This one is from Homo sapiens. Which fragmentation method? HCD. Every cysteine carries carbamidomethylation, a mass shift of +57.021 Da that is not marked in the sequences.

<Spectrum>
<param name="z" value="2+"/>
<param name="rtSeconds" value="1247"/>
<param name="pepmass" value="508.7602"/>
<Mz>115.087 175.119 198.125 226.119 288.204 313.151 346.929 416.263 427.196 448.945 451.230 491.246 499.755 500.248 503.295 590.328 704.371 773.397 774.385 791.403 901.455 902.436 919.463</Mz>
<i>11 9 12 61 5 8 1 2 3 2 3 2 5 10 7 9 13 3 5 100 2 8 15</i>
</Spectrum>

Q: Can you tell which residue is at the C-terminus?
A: Arginine (R)

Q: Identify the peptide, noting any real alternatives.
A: PQSNSSQLR [99%]

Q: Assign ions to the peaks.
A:
y7+: 791.403
b2+: 226.119
y8+: 919.463
y6+: 704.371
a2+: 198.125
prec-NH3++: 500.248
y1+: 175.119
y5+: 590.328
y8-NH3+: 902.436
b3+: 313.151
y4+: 503.295
y2+: 288.204
prec-H2O++: 499.755
y8-H2O++: 451.230
b4+: 427.196
y7-H2O+: 773.397
y3+: 416.263
y8-H2O+: 901.455

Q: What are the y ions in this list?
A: y1, y2, y3, y4, y5, y6, y7 and y8.